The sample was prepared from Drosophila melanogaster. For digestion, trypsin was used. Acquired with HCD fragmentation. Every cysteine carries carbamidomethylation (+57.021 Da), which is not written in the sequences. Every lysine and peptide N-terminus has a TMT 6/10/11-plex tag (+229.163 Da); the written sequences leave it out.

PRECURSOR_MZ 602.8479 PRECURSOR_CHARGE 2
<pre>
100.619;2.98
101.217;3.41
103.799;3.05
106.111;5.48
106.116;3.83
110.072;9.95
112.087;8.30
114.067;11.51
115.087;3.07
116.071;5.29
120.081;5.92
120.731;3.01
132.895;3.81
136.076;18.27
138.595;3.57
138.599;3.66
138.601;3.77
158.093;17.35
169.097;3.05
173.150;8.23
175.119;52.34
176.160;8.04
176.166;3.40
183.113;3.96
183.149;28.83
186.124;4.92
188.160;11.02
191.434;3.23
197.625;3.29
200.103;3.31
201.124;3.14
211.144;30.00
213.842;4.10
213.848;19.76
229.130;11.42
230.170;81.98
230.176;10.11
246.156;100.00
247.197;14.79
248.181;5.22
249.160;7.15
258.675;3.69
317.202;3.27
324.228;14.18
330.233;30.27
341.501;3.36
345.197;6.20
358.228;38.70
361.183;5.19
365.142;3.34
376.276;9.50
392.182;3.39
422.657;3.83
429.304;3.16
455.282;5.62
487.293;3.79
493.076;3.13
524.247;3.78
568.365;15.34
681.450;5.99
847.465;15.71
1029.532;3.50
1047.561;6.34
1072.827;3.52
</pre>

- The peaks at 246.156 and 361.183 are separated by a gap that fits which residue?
  The step is 115.027; aspartate (D) has residue mass 115.027 and matches it.

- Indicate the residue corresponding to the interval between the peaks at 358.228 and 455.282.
  They sit 97.054 apart, and that matches proline (P) (residue mass 97.053).

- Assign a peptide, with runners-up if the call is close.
  QPLLYDAR (very high)

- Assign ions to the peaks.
  - y1 +R, 175.119
- y2 +A, 246.156
- y3 +D, 361.183
- y4 +Y, 524.247
- y7 +PLL, 847.465
- b1 +Q, 358.228
- b2 +P, 455.282
- b3 +L, 568.365
- b4 +L, 681.450
- y1-NH3, 158.093
- y2-NH3, 229.130
- a1, 330.233
- internal PL-CO, 183.149
- internal PL, 211.144
- internal PLL, 324.228
- internal LYD, 392.182
- internal PLLY, 487.293
- imm R-NH3, 112.087
- imm Y, 136.076
- whole tag, 230.170

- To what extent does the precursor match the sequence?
  The calculated m/z is 602.8480, so the error is -0.2 ppm.

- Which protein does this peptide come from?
  Hmr (Q86CV9), residues 66 to 73 (other genes whose proteins hold it: 3).